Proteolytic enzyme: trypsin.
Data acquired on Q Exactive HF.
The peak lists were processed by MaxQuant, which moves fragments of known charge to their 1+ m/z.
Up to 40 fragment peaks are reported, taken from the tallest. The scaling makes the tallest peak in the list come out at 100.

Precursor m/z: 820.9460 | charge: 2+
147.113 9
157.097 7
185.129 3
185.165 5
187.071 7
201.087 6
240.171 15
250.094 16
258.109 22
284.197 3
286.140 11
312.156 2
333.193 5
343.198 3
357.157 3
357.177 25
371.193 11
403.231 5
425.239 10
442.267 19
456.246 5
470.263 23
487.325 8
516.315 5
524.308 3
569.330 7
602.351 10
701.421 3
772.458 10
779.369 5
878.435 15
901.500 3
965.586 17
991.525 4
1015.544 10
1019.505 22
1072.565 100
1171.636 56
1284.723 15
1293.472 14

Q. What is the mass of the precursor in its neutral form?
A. Applying (m/z − 1.00728) × 2 yields 1639.877 Da.

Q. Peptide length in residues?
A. Residues: 16.

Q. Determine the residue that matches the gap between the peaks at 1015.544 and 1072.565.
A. A difference of 57.021 is observed; it matches glycine (G), residue mass 57.021.

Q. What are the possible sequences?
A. VGEALVGNEAVDQLVK
ID confidence: confident
Lower-ranked matches: none

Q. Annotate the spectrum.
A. 147.113 -> y1, 487.325 -> y4, 602.351 -> y5, 701.421 -> y6, 772.458 -> y7, 901.500 -> y8, 1015.544 -> y9, 1072.565 -> y10, 1171.636 -> y11, 1284.723 -> y12, 157.097 -> b2, 286.140 -> b3, 357.177 -> b4, 470.263 -> b5, 569.330 -> b6, 442.267 -> a5, 185.129 -> int. AL, 187.071 -> int. GE, 201.087 -> int. EA, 258.109 -> int. GEA, 284.197 -> int. ALV, 371.193 -> int. GEAL, 456.246 -> int. VDQL

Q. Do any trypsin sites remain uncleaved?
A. There are none.

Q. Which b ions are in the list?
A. b2, b3, b4, b5 and b6.

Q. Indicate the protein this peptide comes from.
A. Signal recognition particle receptor subunit alpha (Srpra, Q9DBG7), residues 548 to 563.